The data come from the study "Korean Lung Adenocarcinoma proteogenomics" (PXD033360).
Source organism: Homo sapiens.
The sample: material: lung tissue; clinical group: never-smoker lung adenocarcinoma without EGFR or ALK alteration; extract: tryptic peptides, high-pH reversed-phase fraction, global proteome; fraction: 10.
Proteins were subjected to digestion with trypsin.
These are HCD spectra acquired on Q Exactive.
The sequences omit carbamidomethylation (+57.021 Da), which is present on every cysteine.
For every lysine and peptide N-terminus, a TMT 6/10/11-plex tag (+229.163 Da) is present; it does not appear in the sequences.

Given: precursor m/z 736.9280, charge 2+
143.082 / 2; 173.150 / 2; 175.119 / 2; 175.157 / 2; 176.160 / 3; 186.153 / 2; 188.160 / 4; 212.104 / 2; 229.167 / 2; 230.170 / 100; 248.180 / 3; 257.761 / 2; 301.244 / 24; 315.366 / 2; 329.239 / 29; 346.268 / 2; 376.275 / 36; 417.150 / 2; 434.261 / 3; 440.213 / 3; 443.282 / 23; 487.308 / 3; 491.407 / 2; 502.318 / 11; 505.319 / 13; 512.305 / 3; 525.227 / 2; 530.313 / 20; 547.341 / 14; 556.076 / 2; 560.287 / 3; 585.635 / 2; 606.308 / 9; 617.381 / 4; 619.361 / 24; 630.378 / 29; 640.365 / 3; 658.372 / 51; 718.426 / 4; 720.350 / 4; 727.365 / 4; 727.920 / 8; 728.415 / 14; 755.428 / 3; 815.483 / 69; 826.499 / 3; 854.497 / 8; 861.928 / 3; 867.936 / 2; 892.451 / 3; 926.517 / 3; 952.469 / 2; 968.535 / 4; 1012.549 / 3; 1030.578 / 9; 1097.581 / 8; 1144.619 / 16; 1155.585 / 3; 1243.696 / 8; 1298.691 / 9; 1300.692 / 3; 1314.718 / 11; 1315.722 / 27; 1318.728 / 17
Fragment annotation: 376.275 y1 +K | 505.319 y2 +E | 619.361 y3 +N | 718.426 y4 +V | 815.483 y5 +P | 1030.578 y7 +SQ | 1144.619 y8 +N | 329.239 b1 +V | 443.282 b2 +N | 530.313 b3 +S | 658.372 b4 +Q | 755.428 b5 +P | 854.497 b6 +V | 968.535 b7 +N | 1097.581 b8 +E | 487.308 y2-18 | 926.517 y6-17 | 512.305 b3-18 | 640.365 b4-18 | 301.244 a1 | 502.318 a3 | 630.378 a4 | 826.499 a6 | 727.920 parent-18^2 | 728.415 parent-17^2 | 440.213 internal-PVNE | 230.170 cleaved tag
Candidate: VNSQPVNEK
Match confidence: 99%
Mods: only the fixed ones; Formula: C58[13C]8H111N15[15N]2O20; Precursor mass error: +1.0 ppm; Share of listed intensity explained: 75%; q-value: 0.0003; Taxon: Homo sapiens; Precursor neutral mass: 1471.841 Da; Order not fixed by the main ion series: none